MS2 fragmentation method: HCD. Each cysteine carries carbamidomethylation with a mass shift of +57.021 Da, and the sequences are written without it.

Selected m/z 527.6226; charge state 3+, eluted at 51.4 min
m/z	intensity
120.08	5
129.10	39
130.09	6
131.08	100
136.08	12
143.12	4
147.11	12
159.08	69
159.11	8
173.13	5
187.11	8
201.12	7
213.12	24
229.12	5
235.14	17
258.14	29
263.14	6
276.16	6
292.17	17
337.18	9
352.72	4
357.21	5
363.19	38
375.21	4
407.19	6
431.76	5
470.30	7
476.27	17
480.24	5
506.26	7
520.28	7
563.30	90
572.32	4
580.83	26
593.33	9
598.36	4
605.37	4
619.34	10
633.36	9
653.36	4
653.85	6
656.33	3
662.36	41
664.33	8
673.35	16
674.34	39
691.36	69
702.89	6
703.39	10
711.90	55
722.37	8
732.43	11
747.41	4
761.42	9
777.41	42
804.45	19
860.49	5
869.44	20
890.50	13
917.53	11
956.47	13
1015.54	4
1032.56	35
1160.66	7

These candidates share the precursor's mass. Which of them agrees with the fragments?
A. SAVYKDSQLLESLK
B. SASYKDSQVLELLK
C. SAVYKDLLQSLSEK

Answer: C, SAVYKDLLQSLSEK. Matched b and y ions stand at 12 for A, 4 for B and 20 for C.

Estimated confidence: very high
Peak identities: [(129.10, "y_1-H2O"), (130.09, "y_1-NH3"), (131.08, "a_2"), (136.08, "immonium Y"), (147.11, "y_1"), (159.08, "b_2"), (173.13, "internal SL-CO"), (201.12, "internal SL"), (229.12, "internal DL"), (235.14, "internal VY-CO"), (258.14, "b_3"), (263.14, "internal VY"), (276.16, "y_2"), (292.17, "internal YK"), (337.18, "y_6-H2O(2+)"), (357.21, "internal KDL"), (363.19, "y_3"), (407.19, "internal YKD"), (476.27, "y_4"), (506.26, "internal VYKD"), (520.28, "internal YKDL"), (563.30, "y_5"), (572.32, "y_10-NH3(2+)"), (580.83, "y_10(2+)"), (653.36, "b_12(2+)"), (653.85, "y_11-NH3(2+)"), (662.36, "y_11(2+)"), (664.33, "b_6"), (673.35, "y_6-H2O"), (674.34, "y_6-NH3"), (691.36, "y_6"), (702.89, "y_12-H2O(2+)"), (703.39, "y_12-NH3(2+)"), (711.90, "y_12(2+)"), (747.41, "y_13(2+)"), (777.41, "b_7"), (804.45, "y_7"), (890.50, "b_8"), (917.53, "y_8"), (1032.56, "y_9"), (1160.66, "y_10")]